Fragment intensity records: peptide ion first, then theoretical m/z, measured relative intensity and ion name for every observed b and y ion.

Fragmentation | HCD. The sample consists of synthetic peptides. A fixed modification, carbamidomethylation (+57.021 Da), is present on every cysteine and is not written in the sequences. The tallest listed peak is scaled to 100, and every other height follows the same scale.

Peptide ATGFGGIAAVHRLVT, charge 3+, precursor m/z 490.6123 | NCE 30
	Ion at 110.071, int. 8 = immonium H
	Ion at 120.066, int. 19 = y1
	Ion at 173.092, int. 50 = b2
	Ion at 219.134, int. 3 = y2
	Ion at 230.114, int. 3 = b3
	Ion at 313.193, int. 9 = y5(2+)
	Ion at 362.727, int. 6 = y6(2+)
	Ion at 377.182, int. 4 = b4
	Ion at 398.245, int. 10 = y7(2+)
	Ion at 433.764, int. 24 = y8(2+)
	Ion at 488.319, int. 54 = y4
	Ion at 518.817, int. 21 = y10(2+)
	Ion at 547.327, int. 100 = y11(2+)
	Ion at 620.862, int. 42 = y12(2+)
	Ion at 625.378, int. 60 = y5
	Ion at 649.372, int. 82 = y13(2+)
	Ion at 699.896, int. 13 = y14(2+)
	Ion at 724.446, int. 38 = y6
	Ion at 795.484, int. 60 = y7
	Ion at 866.521, int. 74 = y8
	Ion at 979.605, int. 7 = y9
	Ion at 1036.626, int. 6 = y10
	Ion at 1093.648, int. 11 = y11

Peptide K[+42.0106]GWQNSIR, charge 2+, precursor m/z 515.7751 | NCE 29
	Ion at 175.119, int. 23 = y1
	Ion at 228.134, int. 49 = b2
	Ion at 288.203, int. 11 = y2
	Ion at 375.235, int. 20 = y3
	Ion at 402.212, int. 9 = y6(2+)
	Ion at 414.214, int. 33 = b3
	Ion at 489.278, int. 48 = y4
	Ion at 542.272, int. 11 = b4
	Ion at 617.337, int. 67 = y5
	Ion at 656.315, int. 5 = b5
	Ion at 743.347, int. 1 = b6
	Ion at 803.416, int. 75 = y6
	Ion at 860.437, int. 100 = y7

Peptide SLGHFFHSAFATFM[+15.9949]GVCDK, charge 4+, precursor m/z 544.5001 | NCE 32
	Ion at 147.113, int. 15 = y1
	Ion at 201.123, int. 14 = b2
	Ion at 261.123, int. 2 = y4(2+)
	Ion at 262.140, int. 13 = y2
	Ion at 363.151, int. 7 = y6(2+)
	Ion at 395.204, int. 7 = b4
	Ion at 413.703, int. 8 = b7(2+)
	Ion at 422.170, int. 47 = y3
	Ion at 435.212, int. 2 = b12(3+)
	Ion at 436.686, int. 3 = y7(2+)
	Ion at 457.219, int. 12 = b8(2+)
	Ion at 484.235, int. 10 = b13(3+)
	Ion at 492.738, int. 24 = b9(2+)
	Ion at 521.239, int. 13 = y4
	Ion at 542.272, int. 2 = b5
	Ion at 566.272, int. 37 = b10(2+)
	Ion at 578.260, int. 100 = y5
	Ion at 601.791, int. 58 = b11(2+)
	Ion at 652.315, int. 22 = b12(2+)
	Ion at 689.341, int. 3 = b6
	Ion at 725.296, int. 31 = y6
	Ion at 725.849, int. 3 = b13(2+)
	Ion at 826.399, int. 5 = b7
	Ion at 872.364, int. 3 = y7
	Ion at 913.432, int. 3 = b8
	Ion at 984.469, int. 3 = b9
	Ion at 1131.537, int. 2 = b10
	Ion at 1202.574, int. 3 = b11

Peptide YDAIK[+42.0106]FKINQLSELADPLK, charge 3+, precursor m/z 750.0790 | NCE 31
	Ion at 147.113, int. 40 = y1
	Ion at 279.098, int. 65 = b2
	Ion at 350.135, int. 60 = b3
	Ion at 357.250, int. 85 = y3
	Ion at 472.277, int. 11 = y4
	Ion at 543.314, int. 13 = y5
	Ion at 656.398, int. 37 = y6
	Ion at 734.922, int. 27 = y13(2+)
	Ion at 785.440, int. 18 = y7
	Ion at 808.456, int. 18 = y14(2+)
	Ion at 872.472, int. 100 = y8
	Ion at 893.509, int. 75 = y15(2+)
	Ion at 950.051, int. 19 = y16(2+)
	Ion at 985.556, int. 60 = y9
	Ion at 1043.083, int. 31 = y18(2+)
	Ion at 1227.658, int. 18 = y11
	Ion at 1340.742, int. 18 = y12

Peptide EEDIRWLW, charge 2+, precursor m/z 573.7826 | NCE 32
	Ion at 205.097, int. 100 = y1
	Ion at 318.181, int. 22 = y2
	Ion at 643.305, int. 24 = b5
	Ion at 660.362, int. 56 = y4
	Ion at 773.446, int. 35 = y5
	Ion at 829.384, int. 27 = b6
	Ion at 888.473, int. 82 = y6
	Ion at 942.468, int. 40 = b7
	Ion at 1017.515, int. 10 = y7

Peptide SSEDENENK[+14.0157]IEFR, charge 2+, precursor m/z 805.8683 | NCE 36
	Ion at 175.071, int. 12 = b2
	Ion at 175.119, int. 34 = y1
	Ion at 322.187, int. 100 = y2
	Ion at 451.230, int. 35 = y3
	Ion at 532.280, int. 18 = y8(2+)
	Ion at 564.314, int. 32 = y4
	Ion at 596.801, int. 47 = y9(2+)
	Ion at 654.315, int. 45 = y10(2+)
	Ion at 718.836, int. 12 = y11(2+)
	Ion at 762.352, int. 16 = y12(2+)
	Ion at 820.468, int. 38 = y6
	Ion at 949.510, int. 14 = y7
	Ion at 1063.553, int. 18 = y8
	Ion at 1192.596, int. 14 = y9

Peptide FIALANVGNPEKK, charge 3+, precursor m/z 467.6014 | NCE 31
	Ion at 147.113, int. 9 = y1
	Ion at 261.160, int. 27 = b2
	Ion at 275.208, int. 2 = y2
	Ion at 308.177, int. 27 = y5(2+)
	Ion at 332.197, int. 20 = b3
	Ion at 336.687, int. 10 = y6(2+)
	Ion at 386.222, int. 2 = y7(2+)
	Ion at 443.243, int. 3 = y8(2+)
	Ion at 445.281, int. 10 = b4
	Ion at 478.762, int. 3 = y9(2+)
	Ion at 501.303, int. 1 = y4
	Ion at 516.318, int. 11 = b5
	Ion at 535.304, int. 2 = y10(2+)
	Ion at 570.822, int. 3 = y11(2+)
	Ion at 615.346, int. 76 = y5
	Ion at 630.361, int. 20 = b6
	Ion at 672.367, int. 100 = y6
	Ion at 771.436, int. 16 = y7
	Ion at 885.479, int. 13 = y8
	Ion at 956.516, int. 14 = y9

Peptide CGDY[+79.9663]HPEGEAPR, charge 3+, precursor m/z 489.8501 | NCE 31
	Ion at 172.108, int. 5 = y3(2+)
	Ion at 175.119, int. 23 = y1
	Ion at 218.059, int. 3 = b2
	Ion at 272.172, int. 26 = y2
	Ion at 333.086, int. 10 = b3
	Ion at 343.209, int. 26 = y3
	Ion at 357.091, int. 3 = b5(2+)
	Ion at 378.188, int. 87 = y7(2+)
	Ion at 446.717, int. 14 = y8(2+)
	Ion at 472.251, int. 14 = y4
	Ion at 529.273, int. 81 = y5
	Ion at 568.232, int. 55 = y9(2+)
	Ion at 576.116, int. 5 = b4
	Ion at 625.746, int. 49 = y10(2+)
	Ion at 654.256, int. 84 = y11(2+)
	Ion at 658.315, int. 50 = y6
	Ion at 713.175, int. 22 = b5
	Ion at 755.368, int. 100 = y7

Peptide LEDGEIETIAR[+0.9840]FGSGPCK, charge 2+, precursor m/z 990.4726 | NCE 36
	Ion at 243.134, int. 35 = b2
	Ion at 307.143, int. 6 = y2
	Ion at 358.161, int. 16 = b3
	Ion at 404.196, int. 34 = y3
	Ion at 415.182, int. 26 = b4
	Ion at 461.218, int. 36 = y4
	Ion at 544.225, int. 28 = b5
	Ion at 548.250, int. 27 = y5
	Ion at 605.271, int. 55 = y6
	Ion at 752.340, int. 100 = y7
	Ion at 869.409, int. 5 = y16(2+)
	Ion at 909.425, int. 4 = y8
	Ion at 980.462, int. 21 = y9
	Ion at 1194.594, int. 11 = y11
	Ion at 1323.636, int. 9 = y12

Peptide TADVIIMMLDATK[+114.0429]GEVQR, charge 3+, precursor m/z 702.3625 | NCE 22
	Ion at 173.092, int. 32 = b2
	Ion at 175.119, int. 5 = y1
	Ion at 288.119, int. 27 = b3
	Ion at 303.178, int. 3 = y2
	Ion at 387.187, int. 34 = b4
	Ion at 402.246, int. 3 = y3
	Ion at 415.728, int. 3 = y6(2+)
	Ion at 466.251, int. 3 = y7(2+)
	Ion at 500.271, int. 22 = b5
	Ion at 501.770, int. 5 = y8(2+)
	Ion at 531.289, int. 3 = y4
	Ion at 559.283, int. 9 = y9(2+)
	Ion at 588.310, int. 15 = y5
	Ion at 613.356, int. 10 = b6
	Ion at 615.826, int. 12 = y10(2+)
	Ion at 681.346, int. 17 = y11(2+)
	Ion at 744.396, int. 5 = b7
	Ion at 746.866, int. 40 = y12(2+)
	Ion at 803.408, int. 85 = y13(2+)
	Ion at 830.448, int. 5 = y6
	Ion at 859.950, int. 100 = y14(2+)
	Ion at 875.437, int. 5 = b8
	Ion at 909.484, int. 26 = y15(2+)
	Ion at 931.496, int. 17 = y7
	Ion at 966.998, int. 97 = y16(2+)
	Ion at 1002.533, int. 10 = y8
	Ion at 1103.547, int. 3 = b10
	Ion at 1117.560, int. 4 = y9

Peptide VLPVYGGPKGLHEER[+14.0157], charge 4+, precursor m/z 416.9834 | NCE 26
	Ion at 189.135, int. 5 = y1
	Ion at 213.160, int. 13 = b2
	Ion at 292.643, int. 3 = y4(2+)
	Ion at 318.177, int. 5 = y2
	Ion at 377.696, int. 2 = y6(2+)
	Ion at 419.551, int. 14 = y11(3+)
	Ion at 447.220, int. 5 = y3
	Ion at 452.574, int. 10 = y12(3+)
	Ion at 484.925, int. 53 = y13(3+)
	Ion at 490.270, int. 5 = y8(2+)
	Ion at 518.780, int. 7 = y9(2+)
	Ion at 522.619, int. 1 = y14(3+)
	Ion at 547.291, int. 28 = y10(2+)
	Ion at 584.279, int. 4 = y4
	Ion at 628.823, int. 100 = y11(2+)
	Ion at 678.357, int. 25 = y12(2+)
	Ion at 697.363, int. 1 = y5
	Ion at 726.883, int. 1 = y13(2+)
	Ion at 754.384, int. 7 = y6

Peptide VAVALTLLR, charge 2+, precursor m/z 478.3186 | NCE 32
	Ion at 171.113, int. 72 = b2
	Ion at 175.119, int. 13 = y1
	Ion at 270.181, int. 18 = b3
	Ion at 288.203, int. 6 = y2
	Ion at 308.213, int. 2 = y5(2+)
	Ion at 341.218, int. 5 = b4
	Ion at 393.266, int. 1 = y7(2+)
	Ion at 401.287, int. 8 = y3
	Ion at 502.335, int. 38 = y4
	Ion at 555.350, int. 1 = b6
	Ion at 615.419, int. 58 = y5
	Ion at 668.434, int. 3 = b7
	Ion at 686.456, int. 100 = y6
	Ion at 785.524, int. 73 = y7
	Ion at 856.561, int. 30 = y8

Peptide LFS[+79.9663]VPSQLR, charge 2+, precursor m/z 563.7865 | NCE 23
	Ion at 175.119, int. 2 = y1
	Ion at 261.160, int. 20 = b2
	Ion at 288.203, int. 2 = y2
	Ion at 300.677, int. 5 = y5(2+)
	Ion at 428.158, int. 8 = b3
	Ion at 503.294, int. 2 = y4
	Ion at 507.244, int. 8 = y8(2+)
	Ion at 527.227, int. 1 = b4
	Ion at 600.346, int. 100 = y5
	Ion at 699.415, int. 8 = y6
	Ion at 866.413, int. 30 = y7
	Ion at 1013.482, int. 2 = y8

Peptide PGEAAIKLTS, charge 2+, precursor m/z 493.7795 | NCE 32
	Ion at 106.050, int. 41 = y1
	Ion at 155.081, int. 92 = b2
	Ion at 207.098, int. 69 = y2
	Ion at 284.124, int. 97 = b3
	Ion at 355.161, int. 51 = b4
	Ion at 390.734, int. 38 = b8(2+)
	Ion at 426.198, int. 100 = b5
	Ion at 441.258, int. 24 = b9(2+)
	Ion at 448.277, int. 45 = y4
	Ion at 539.282, int. 74 = b6
	Ion at 561.361, int. 27 = y5
	Ion at 632.398, int. 24 = y6
	Ion at 667.377, int. 26 = b7
	Ion at 703.435, int. 19 = y7
	Ion at 780.461, int. 22 = b8
	Ion at 889.499, int. 61 = y9